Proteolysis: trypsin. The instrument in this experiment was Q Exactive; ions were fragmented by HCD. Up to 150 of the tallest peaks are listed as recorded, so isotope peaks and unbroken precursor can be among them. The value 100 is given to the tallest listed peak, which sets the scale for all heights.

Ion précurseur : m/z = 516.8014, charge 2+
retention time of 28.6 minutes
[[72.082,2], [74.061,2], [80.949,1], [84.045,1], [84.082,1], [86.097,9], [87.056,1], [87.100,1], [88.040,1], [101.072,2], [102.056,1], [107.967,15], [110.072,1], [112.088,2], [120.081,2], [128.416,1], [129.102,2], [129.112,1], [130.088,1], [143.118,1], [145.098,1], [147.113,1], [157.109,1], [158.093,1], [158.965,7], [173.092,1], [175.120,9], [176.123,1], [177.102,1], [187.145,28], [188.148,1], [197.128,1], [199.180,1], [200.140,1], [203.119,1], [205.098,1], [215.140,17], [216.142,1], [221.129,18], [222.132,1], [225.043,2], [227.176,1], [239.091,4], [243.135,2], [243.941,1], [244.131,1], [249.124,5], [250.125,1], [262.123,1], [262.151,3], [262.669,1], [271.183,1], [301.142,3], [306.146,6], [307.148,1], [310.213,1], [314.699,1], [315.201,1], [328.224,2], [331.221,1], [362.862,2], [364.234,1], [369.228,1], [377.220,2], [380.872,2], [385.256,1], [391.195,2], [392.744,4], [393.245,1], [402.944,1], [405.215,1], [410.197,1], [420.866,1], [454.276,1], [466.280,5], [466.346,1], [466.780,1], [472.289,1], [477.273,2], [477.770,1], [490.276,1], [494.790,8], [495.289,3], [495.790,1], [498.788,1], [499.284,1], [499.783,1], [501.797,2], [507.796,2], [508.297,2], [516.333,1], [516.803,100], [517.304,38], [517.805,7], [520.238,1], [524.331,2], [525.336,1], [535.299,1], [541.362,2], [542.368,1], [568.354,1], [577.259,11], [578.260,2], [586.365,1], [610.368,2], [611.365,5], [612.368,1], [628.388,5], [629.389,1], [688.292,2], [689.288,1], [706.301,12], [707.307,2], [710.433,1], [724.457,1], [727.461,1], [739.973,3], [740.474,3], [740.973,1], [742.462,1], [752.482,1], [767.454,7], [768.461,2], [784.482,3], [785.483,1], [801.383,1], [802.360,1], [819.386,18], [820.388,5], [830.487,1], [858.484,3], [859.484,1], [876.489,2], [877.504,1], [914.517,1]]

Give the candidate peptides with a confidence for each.
TFGVSPLRR - near certain

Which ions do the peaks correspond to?
72.08 → imm. V
74.06 → a1
86.10 → imm. L/I
87.10 → imm. L/I iso1
112.09 → imm. R-NH3
120.08 → imm. F
129.11 → imm. R
157.11 → y1-H2O
158.09 → y1-NH3
175.12 → y1
176.12 → y1 iso1
221.13 → a2
222.13 → a2 iso1
244.13 → internal GVS
249.12 → b2
250.13 → b2 iso1
262.67 → y4-NH3++
271.18 → y4++
306.15 → b3
307.15 → b3 iso1
314.70 → y5++
315.20 → y5++ iso1
331.22 → y2
364.23 → y6++
377.22 → a4
392.74 → y7++
393.25 → y7++ iso1
405.22 → b4
454.28 → internal SPLR
466.28 → y8++
466.78 → y8++ iso1
507.80 → parent-H2O++
508.30 → parent-H2O++ iso1
516.80 → parent++
517.30 → parent++ iso1
517.81 → parent++ iso2
524.33 → y4-NH3
525.34 → y4-NH3 iso1
541.36 → y4
542.37 → y4 iso1
611.37 → y5-NH3
612.37 → y5-NH3 iso1
628.39 → y5
629.39 → y5 iso1
710.43 → y6-NH3
727.46 → y6
767.45 → y7-NH3
768.46 → y7-NH3 iso1
784.48 → y7
785.48 → y7 iso1
830.49 → a8
858.48 → b8
859.48 → b8 iso1
914.52 → y8-NH3

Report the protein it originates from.
Protein KPLCE (KPLCE, Q5T750), residues 177 to 185.

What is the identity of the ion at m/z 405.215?
The peak at m/z 405.215 comes from b4, that is, the first 4 residues (TFGV), charge 1+.

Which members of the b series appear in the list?
b2, b3, b4 and b8.